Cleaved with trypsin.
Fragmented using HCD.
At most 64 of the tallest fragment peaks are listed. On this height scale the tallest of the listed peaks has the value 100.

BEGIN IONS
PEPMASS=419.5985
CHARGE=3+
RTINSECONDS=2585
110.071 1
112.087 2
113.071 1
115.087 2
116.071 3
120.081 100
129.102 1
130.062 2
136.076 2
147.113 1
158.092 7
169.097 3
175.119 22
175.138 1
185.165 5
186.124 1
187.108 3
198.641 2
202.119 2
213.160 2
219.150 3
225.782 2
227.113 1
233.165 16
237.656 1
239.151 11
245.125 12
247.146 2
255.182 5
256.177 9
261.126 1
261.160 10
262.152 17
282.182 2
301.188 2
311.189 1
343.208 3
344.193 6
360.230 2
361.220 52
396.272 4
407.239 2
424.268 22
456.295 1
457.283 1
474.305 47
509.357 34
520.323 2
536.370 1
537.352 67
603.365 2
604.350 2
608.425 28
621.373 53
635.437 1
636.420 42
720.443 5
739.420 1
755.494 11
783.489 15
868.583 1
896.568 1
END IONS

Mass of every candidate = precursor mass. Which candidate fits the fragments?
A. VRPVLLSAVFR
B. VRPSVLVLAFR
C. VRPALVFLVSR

C fits best.

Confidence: 99%
Peak assignments: 112.087 is immonium R-NH3 | 120.081 is b2-NH3++ | 158.092 is y1-NH3+ | 169.097 is int. PA | 175.119 is y1+ | 185.165 is int. LV-CO | 187.108 is int. VS | 213.160 is int. LV | 219.150 is int. VF-CO | 233.165 is int. FL-CO | 237.656 is y4++ | 239.151 is b2-NH3+ | 245.125 is y2-NH3+ | 247.146 is int. VF | 256.177 is b2+ | 261.160 is int. FL | 262.152 is y2+ | 282.182 is int. PAL | 311.189 is y5++ | 343.208 is y3-H2O+ | 344.193 is y3-NH3+ | 360.230 is int. LVF | 361.220 is y3+ | 396.272 is a4+ | 407.239 is b4-NH3+ | 424.268 is b4+ | 456.295 is y4-H2O+ | 457.283 is y4-NH3+ | 474.305 is y4+ | 509.357 is a5+ | 520.323 is b5-NH3+ | 537.352 is b5+ | 603.365 is y5-H2O+ | 604.350 is y5-NH3+ | 608.425 is a6+ | 621.373 is y5+ | 636.420 is b6+ | 720.443 is y6+ | 755.494 is a7+ | 783.489 is b7+ | 868.583 is a8+ | 896.568 is b8+